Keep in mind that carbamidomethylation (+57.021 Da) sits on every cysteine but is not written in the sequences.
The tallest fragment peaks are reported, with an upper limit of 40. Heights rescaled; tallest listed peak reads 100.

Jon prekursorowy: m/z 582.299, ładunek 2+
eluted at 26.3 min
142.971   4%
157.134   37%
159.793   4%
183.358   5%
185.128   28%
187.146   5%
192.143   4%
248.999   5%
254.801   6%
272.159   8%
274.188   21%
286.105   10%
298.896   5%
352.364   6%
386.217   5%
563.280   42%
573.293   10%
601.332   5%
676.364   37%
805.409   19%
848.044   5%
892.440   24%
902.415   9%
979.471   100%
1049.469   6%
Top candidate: ALSSQ(+0.98)LSSDVR
Estimated probability: 99%
Calculated monoisotopic mass: 1162.5830 Da; Share of listed intensity explained: 80%; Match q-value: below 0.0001; Protein match: Uncharacterized protein (FEAC_26860, A0A0D8FRK7); Residues the ladder does not order: A1-L2, S7-D9, V10-R11
Labelled peaks: 979.471 y9+, 563.280 y5+, 157.134 a2+, 676.364 y6+, 185.128 b2+, 892.440 y8+, 274.188 y2+, 805.409 y7+, 573.293 p-H2O++, 272.159 b3+

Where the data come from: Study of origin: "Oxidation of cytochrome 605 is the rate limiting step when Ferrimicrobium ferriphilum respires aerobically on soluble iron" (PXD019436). The sample derives from Ferrimicrobium acidiphilum DSM 19497. Cells lysed in 1% SDS with sonication, reduced with TCEP, alkylated with iodoacetamide, chloroform-methanol precipitated, trypsin digested, SepPak cleaned, basic reverse phase fractionated into 12 fractions; nano C18 LC on Orbitrap Fusion, DDA HCD. Sample conditions: strain: DSM 19497; material: cells. Peptides were generated by digestion with trypsin. Note that the data were acquired on Orbitrap Fusion with HCD fragmentation.